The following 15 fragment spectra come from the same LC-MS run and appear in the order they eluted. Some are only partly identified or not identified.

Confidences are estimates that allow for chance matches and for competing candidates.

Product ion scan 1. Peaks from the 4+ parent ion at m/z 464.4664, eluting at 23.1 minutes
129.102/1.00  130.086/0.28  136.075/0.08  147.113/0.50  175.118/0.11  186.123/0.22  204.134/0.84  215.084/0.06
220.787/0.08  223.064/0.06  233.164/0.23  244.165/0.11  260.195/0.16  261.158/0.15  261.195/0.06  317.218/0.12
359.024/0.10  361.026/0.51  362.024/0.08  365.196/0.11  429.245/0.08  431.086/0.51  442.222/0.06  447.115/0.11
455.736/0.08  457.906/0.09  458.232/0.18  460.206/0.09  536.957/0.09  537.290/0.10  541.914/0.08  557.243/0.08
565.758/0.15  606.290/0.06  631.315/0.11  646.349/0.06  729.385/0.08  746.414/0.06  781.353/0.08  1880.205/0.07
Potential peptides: {"KCPSTHSEELHDCIQK": 0.60, "none of these": 0.40}
Annotation:
  129.10 y(1)-H2O
  147.11 y(1)
  130.09 y(1)-NH3
  460.21 precursor-NH3 4+
  541.91 y(14) 3+
  606.29 y(5)
  215.08 b(2)-NH3

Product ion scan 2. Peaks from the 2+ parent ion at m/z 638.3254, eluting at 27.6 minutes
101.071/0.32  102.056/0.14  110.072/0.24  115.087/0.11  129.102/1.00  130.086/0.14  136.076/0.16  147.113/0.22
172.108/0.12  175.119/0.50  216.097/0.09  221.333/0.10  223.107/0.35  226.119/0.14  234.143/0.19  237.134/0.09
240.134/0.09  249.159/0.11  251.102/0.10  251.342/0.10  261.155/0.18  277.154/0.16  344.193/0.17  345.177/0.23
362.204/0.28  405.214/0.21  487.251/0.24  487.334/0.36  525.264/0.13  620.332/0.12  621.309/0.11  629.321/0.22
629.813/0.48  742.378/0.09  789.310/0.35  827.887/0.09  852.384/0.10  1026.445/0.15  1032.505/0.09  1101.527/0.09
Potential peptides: {"SRDEWDKLAR": 0.90}
Theoretical neutral mass: 1274.6367 Da | Protein match: AMP deaminase 2 (AMPD2, Q01433) | Protein's organism: Homo sapiens
Annotation:
  175.12 y(1)
  629.81 precursor-NH3 2+
  487.33 y(4)
  789.31 b(6)
  629.32 precursor-H2O 2+
  102.06 imm. E
  1101.53 b(9)
  1032.51 y(8)

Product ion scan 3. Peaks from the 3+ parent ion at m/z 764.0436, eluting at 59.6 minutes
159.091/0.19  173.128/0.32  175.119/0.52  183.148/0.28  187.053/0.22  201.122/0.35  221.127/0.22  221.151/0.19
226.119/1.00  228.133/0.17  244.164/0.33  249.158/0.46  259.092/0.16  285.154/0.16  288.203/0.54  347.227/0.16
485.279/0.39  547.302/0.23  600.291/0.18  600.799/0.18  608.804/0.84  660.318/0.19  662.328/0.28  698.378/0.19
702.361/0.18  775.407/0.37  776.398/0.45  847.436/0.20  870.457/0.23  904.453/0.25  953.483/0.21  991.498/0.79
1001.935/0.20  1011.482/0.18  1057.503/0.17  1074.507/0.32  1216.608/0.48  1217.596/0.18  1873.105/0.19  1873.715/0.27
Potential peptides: {"DKGGINLTATCPQSELDAETVK": 0.90}
Theoretical neutral mass: 2289.1158 Da | Protein match: Developmentally-regulated GTP-binding protein 1 (DRG1, Q9Y295) | Protein's organism: Homo sapiens
Annotation:
  226.12 b(2)-H2O
  608.80 y(11) 2+
  991.50 y(9)
  1216.61 y(11)
  775.41 y(7)
  201.12 int TV
  1074.51 b(11)
  173.13 int TV-CO
  662.33 y(6)
  904.45 y(8)
  870.46 b(9)
  547.30 y(5)
  953.48 b(10)-H2O
  660.32 y(12) 2+
  698.38 b(7)
  600.80 y(11)-NH3 2+ isotope
  600.29 y(11)-NH3 2+
  1057.50 b(11)-NH3
  228.13 int IN
  285.15 int GIN
  347.23 y(3)

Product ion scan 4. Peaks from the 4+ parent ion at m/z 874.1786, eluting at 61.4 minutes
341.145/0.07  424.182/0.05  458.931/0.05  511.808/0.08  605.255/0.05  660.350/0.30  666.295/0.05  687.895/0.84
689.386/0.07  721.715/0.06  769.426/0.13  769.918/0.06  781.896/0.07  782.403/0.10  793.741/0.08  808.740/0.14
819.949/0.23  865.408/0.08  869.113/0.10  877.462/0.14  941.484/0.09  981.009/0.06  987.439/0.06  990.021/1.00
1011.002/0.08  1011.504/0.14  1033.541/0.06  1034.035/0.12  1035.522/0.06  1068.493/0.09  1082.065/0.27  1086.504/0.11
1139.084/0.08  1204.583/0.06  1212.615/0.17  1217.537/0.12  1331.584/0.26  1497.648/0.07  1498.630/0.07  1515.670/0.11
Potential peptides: {"TSSDSALHTSVMNPSPQDTYPGPTPPSILPSRR": 0.90}
Theoretical neutral mass: 3492.6943 Da | Protein match: CREB-regulated transcription coactivator 2 (CRTC2, Q53ET0) | Protein's organism: Homo sapiens
Annotation:
  990.02 y(18) 2+
  687.90 y(13) 2+
  660.35 y(18) 3+
  1082.07 y(20) 2+
  1331.58 b(13)
  819.95 y(15) 2+
  877.46 y(16) 2+
  769.43 y(14) 2+
  1034.04 y(19) 2+ isotope
  1217.54 b(12)
  1086.50 b(11)
  1515.67 b(15)
  941.48 y(17) 2+
  1068.49 b(11)-H2O
  511.81 y(9) 2+
  1139.08 y(21) 2+
  1498.63 b(15)-NH3
  341.15 int PQD
  1497.65 b(15)-H2O
  1033.54 y(19) 2+
  981.01 y(18)-H2O 2+
  721.72 y(20) 3+
  987.44 b(10)
  458.93 y(13) 3+
  605.26 int PQDTY
  666.30 b(13) 2+

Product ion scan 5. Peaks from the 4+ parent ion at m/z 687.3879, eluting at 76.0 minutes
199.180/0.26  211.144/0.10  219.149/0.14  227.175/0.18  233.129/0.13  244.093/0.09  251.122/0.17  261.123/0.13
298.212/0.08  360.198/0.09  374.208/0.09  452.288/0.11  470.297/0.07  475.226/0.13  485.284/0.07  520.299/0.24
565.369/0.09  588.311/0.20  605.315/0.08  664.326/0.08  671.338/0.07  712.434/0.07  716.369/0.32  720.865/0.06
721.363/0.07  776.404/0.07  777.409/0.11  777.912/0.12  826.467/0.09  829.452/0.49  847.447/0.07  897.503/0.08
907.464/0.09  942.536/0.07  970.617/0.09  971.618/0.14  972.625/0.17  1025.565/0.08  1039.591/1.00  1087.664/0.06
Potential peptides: {"MFEGEMASLTAILKTNTVKVPKPIK": 0.60, "none of these": 0.40}
Annotation:
  251.12 a(2)
  565.37 y(5)-NH3

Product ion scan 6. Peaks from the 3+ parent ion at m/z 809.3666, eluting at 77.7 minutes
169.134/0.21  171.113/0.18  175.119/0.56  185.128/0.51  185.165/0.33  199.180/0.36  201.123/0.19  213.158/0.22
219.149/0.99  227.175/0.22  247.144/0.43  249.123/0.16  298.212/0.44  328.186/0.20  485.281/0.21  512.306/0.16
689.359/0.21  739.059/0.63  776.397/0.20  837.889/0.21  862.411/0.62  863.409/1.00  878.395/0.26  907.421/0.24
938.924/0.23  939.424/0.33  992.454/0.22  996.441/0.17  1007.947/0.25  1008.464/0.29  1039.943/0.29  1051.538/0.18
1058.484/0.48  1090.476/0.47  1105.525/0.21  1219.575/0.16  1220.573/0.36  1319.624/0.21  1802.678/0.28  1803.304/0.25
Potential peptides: {"VFTSDSDASGWAFRFPM(+15.99)GEFR": 0.90}
Theoretical neutral mass: 2425.0797 Da | Protein match: Zinc finger CCCH domain-containing protein 7B (ZC3H7B, Q9UGR2) | Protein's organism: Homo sapiens
Annotation:
  219.15 a(2)
  175.12 y(1)
  1058.48 y(19)-CH4SO 2+
  1090.48 y(19) 2+
  247.14 b(2)
  939.42 y(16) 2+ isotope
  1039.94 y(18) 2+
  938.92 y(16) 2+
  837.89 b(15) 2+
  996.44 y(17) 2+

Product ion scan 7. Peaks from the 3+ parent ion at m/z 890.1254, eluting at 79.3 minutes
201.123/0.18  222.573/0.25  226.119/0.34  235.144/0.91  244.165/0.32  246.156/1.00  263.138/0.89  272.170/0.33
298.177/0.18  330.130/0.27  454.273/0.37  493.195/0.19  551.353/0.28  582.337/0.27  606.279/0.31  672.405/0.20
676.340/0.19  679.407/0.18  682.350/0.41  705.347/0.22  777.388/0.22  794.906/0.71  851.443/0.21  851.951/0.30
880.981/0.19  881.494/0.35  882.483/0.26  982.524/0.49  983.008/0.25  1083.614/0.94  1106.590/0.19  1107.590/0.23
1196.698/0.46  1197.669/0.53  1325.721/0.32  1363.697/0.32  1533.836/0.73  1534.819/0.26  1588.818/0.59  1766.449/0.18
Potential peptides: {"VYVDDIYVIPQPHFSTDQPPLPK": 0.90}
Theoretical neutral mass: 2667.3585 Da | Protein match: Outer kinetochore KNL1 complex subunit KNL1 (KNL1, Q8NG31) | Protein's organism: Homo sapiens
Annotation:
  235.14 a(2)
  263.14 b(2)
  794.91 y(14) 2+
  1588.82 y(14)
  982.52 y(9)
  682.35 y(12) 2+
  244.17 y(2)
  1363.70 y(12)
  851.95 y(15) 2+ isotope
  551.35 y(5)
  330.13 int VDD
  705.35 b(6)
  851.44 y(15) 2+
  493.20 int YVDD
  679.41 y(6)

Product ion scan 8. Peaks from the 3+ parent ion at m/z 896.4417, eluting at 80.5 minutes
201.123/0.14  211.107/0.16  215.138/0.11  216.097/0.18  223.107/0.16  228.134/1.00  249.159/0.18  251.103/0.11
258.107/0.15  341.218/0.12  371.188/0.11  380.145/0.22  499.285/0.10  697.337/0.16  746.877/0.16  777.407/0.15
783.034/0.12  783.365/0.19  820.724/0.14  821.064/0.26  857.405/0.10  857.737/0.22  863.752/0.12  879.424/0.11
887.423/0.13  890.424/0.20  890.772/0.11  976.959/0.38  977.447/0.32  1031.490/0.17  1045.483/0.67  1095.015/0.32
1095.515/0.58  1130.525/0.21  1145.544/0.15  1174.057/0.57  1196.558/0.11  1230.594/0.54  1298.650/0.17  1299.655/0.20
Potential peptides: {"VQISAVHSEEDIDRCVEAFVEVGR": 0.90}
Theoretical neutral mass: 2686.3021 Da | Protein match: 2-amino-3-ketobutyrate coenzyme A ligase, mitochondrial (GCAT, O75600) | Protein's organism: Homo sapiens
Annotation:
  228.13 b(2)
  1045.48 y(18) 2+
  1095.52 y(19) 2+ isotope
  1174.06 y(21) 2+
  1230.59 y(22) 2+
  976.96 y(17) 2+
  1095.02 y(19) 2+
  1130.53 y(20) 2+
  890.42 precursor-H2O 3+
  783.37 y(21) 3+ isotope
  211.11 b(2)-NH3
  746.88 y(13) 2+
  201.12 int IS
  341.22 b(3)
  783.03 y(21) 3+
  890.77 precursor-NH3 3+
  499.29 b(5)

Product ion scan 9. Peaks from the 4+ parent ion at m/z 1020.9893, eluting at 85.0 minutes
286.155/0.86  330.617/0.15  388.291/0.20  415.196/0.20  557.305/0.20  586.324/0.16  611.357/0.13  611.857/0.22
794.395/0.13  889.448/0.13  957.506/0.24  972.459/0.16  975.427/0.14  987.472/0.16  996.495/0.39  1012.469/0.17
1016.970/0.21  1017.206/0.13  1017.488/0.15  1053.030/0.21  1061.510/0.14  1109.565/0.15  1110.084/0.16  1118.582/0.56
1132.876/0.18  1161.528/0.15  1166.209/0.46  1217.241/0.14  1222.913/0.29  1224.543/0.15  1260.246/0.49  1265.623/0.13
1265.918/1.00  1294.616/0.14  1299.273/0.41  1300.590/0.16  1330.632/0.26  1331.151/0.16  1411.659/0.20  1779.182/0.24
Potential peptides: {"WVEGITSEGYHYYYDLISGASQWEKPEGFQGDLKK": 0.60, "none of these": 0.40}
Annotation:
  1265.92 y(33) 3+
  286.16 b(2)
  1118.58 y(10)
  1166.21 y(30) 3+
  996.50 y(18) 2+
  1222.91 y(32) 3+
  1053.03 y(19) 2+
  388.29 y(3)
  415.20 b(3)
  987.47 y(18)-H2O 2+
  1109.57 y(20) 2+

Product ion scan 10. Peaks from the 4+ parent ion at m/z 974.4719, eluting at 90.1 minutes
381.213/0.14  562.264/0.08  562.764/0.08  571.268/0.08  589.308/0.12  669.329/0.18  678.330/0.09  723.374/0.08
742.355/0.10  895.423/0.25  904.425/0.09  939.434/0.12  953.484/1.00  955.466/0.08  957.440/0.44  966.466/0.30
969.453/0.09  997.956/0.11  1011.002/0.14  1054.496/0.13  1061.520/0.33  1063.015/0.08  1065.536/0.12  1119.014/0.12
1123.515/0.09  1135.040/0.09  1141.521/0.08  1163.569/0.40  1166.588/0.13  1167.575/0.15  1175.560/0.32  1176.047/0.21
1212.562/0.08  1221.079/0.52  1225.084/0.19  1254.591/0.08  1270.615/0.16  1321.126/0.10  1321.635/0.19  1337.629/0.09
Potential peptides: {"VGETFHASQPSLTVDGFTDPSNSERFCLGLLSNVNR": 0.90}
Theoretical neutral mass: 3893.8643 Da | Protein match: Mothers against decapentaplegic homolog 2 (SMAD2, Q15796) | Protein's organism: Homo sapiens
Annotation:
  953.48 y(17) 2+
  1221.08 y(22) 2+
  957.44 b(9)
  1163.57 y(21) 2+
  1061.52 y(19) 2+
  1321.64 b(25)-H2O 2+
  669.33 b(13)-H2O 2+
  1270.62 y(23) 2+
  1011.00 y(18) 2+
  1054.50 b(10)
  939.43 b(9)-H2O
  589.31 y(5)
  742.36 b(7)
  1321.13 y(24) 2+
  678.33 b(13) 2+
  1337.63 b(13)-H2O
  1135.04 y(20) 2+
  1123.52 b(11)-H2O
  571.27 b(11) 2+
  1254.59 b(12)
  562.76 b(11)-NH3 2+
  1212.56 y(22)-NH3 2+
  1141.52 b(11)
  562.26 b(11)-H2O 2+

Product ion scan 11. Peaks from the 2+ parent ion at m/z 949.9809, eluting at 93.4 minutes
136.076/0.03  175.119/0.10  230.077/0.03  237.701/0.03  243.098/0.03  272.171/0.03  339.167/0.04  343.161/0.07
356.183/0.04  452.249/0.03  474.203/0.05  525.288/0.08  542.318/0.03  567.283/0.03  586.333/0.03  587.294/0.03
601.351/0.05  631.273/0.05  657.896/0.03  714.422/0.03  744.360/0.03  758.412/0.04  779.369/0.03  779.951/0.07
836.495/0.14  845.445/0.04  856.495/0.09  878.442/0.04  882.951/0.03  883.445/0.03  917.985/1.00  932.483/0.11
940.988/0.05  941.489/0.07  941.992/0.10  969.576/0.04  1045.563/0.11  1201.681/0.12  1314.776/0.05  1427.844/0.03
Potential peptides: {"(+42.01)-AELQM(+15.99)LLEEEIPGGRR": 0.90}
Theoretical neutral mass: 1897.9568 Da | Protein match: Abl interactor 2 (ABI2, Q9NYB9) | Protein's organism: Homo sapiens
Annotation:
  917.99 precursor-CH4SO 2+
  941.99 precursor-H2O 2+ 2nd isotope
  175.12 y(1)
  525.29 y(5)-NH3
  941.49 precursor-H2O 2+ isotope
  631.27 b(5)
  940.99 precursor-H2O 2+
  356.18 b(3)
  542.32 y(5)
  243.10 b(2)
  744.36 b(6)

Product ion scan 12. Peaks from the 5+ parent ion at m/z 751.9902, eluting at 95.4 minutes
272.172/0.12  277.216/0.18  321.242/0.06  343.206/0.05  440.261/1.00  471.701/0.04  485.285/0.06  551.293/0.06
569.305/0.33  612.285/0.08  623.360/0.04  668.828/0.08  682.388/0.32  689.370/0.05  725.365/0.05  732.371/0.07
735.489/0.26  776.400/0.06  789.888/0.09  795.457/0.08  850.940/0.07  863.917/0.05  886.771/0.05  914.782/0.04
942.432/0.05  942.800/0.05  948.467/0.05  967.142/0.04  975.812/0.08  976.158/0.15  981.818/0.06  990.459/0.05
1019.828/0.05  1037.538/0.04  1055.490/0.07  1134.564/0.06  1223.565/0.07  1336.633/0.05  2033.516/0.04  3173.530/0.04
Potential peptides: {"IGDQEFDHLPALLEFYKIHYLDTTTLIEPAPR": 0.90}
Theoretical neutral mass: 3754.9247 Da | Protein match: Crk-like protein (CRKL, P46109) | Protein's organism: Homo sapiens
Annotation:
  440.26 y(4)
  569.31 y(5)
  682.39 y(6)
  272.17 y(2)
  789.89 b(14) 2+
  612.29 b(11) 2+
  795.46 y(7)
  668.83 b(12) 2+
  1223.57 b(11)
  1055.49 b(9)
  551.29 y(5)-H2O
  343.21 y(3)
  725.37 b(13) 2+
  1336.63 b(12)
  886.77 b(22) 3+
  471.70 b(8) 2+

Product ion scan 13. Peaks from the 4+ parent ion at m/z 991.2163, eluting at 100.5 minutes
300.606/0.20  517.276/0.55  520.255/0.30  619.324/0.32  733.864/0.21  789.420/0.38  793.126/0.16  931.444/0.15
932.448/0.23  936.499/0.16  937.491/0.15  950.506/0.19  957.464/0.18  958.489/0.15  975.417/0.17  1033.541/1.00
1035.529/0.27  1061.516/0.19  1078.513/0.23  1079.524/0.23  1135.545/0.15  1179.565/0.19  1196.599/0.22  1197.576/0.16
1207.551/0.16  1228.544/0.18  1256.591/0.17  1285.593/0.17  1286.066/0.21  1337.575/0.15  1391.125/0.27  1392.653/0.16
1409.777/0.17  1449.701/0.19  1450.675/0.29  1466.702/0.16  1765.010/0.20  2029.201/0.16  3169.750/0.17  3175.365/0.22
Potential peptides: {"SVDPTQTEYQGMIEIVEEGDMKGEVYPFGIVGMANK": 0.90}
Theoretical neutral mass: 3960.8471 Da | Protein match: Cold shock domain-containing protein E1 (CSDE1, O75534) | Protein's organism: Homo sapiens
Annotation:
  1033.54 y(10)
  517.28 y(10) 2+
  789.42 y(8)
  619.32 y(6)
  520.26 y(5)
  1450.68 b(13)
  1078.51 y(29) 3+
  1196.60 y(11)
  1179.57 y(11)-NH3
  1256.59 y(23) 2+
  936.50 y(9)
  1135.55 y(21) 2+
  1337.58 b(12)

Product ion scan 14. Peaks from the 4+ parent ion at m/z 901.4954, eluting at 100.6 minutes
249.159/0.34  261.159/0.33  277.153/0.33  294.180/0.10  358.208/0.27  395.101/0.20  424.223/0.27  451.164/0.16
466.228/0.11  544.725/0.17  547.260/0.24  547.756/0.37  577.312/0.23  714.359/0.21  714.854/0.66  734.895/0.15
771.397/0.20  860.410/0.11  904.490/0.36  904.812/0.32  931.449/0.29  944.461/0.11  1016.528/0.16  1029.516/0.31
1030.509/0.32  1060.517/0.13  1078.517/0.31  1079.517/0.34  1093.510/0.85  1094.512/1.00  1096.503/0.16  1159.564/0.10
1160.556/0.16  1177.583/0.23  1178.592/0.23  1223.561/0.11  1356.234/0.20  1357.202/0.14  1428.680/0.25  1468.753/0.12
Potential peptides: {"YLFLQNLPSALVSHVLNPQPGEKILDLCAAPGGK": 0.60, "none of these": 0.40}
Annotation:
  249.16 a(2)
  277.15 b(2)
  261.16 y(3)
  424.22 b(3)
  358.21 y(4)
  1356.23 y(27) 2+
  734.90 y(15) 2+

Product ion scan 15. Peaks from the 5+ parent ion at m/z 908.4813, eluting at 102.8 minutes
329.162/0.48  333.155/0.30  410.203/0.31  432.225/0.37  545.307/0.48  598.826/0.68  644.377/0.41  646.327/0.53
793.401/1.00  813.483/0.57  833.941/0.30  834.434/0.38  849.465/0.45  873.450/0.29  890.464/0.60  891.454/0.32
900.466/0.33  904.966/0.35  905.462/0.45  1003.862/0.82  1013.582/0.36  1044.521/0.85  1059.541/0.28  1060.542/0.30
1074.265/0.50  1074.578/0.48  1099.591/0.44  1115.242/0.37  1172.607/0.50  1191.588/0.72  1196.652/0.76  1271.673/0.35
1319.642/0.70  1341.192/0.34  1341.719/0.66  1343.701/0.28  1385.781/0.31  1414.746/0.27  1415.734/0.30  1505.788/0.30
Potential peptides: {"(-17.03)-QANLVHFPPGFQPIPCKPLFFDLALNHVAFPPLEDKLEQK": 0.90}
Theoretical neutral mass: 4537.3661 Da | Protein match: Signal recognition particle subunit SRP68 (SRP68, Q9UHB9) | Protein's organism: Homo sapiens
Annotation:
  793.40 b(7)
  1044.52 b(10)
  1003.86 y(26) 3+
  1196.65 y(10)
  1191.59 b(11)
  1319.64 b(12)
  598.83 y(10) 2+
  646.33 b(6)
  1172.61 b(21)-H2O 2+
  329.16 int PCK
  1099.59 y(9)
  1341.19 y(23) 2+
  410.20 b(4)
  333.16 int GFQ
  1343.70 y(11)
  1414.75 y(12)

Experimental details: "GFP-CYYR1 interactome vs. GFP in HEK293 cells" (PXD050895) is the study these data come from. The sample originates from Homo sapiens. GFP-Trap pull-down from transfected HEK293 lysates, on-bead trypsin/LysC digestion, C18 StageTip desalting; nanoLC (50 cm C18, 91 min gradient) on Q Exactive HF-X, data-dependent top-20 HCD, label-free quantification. Conditions of this sample: strain: HEK293; material: cell lysate; extract: GFP-Trap affinity pull-down. Digestion of the proteins employed trypsin. Spectra were acquired by HCD fragmentation; the instrument was Q Exactive HF-X.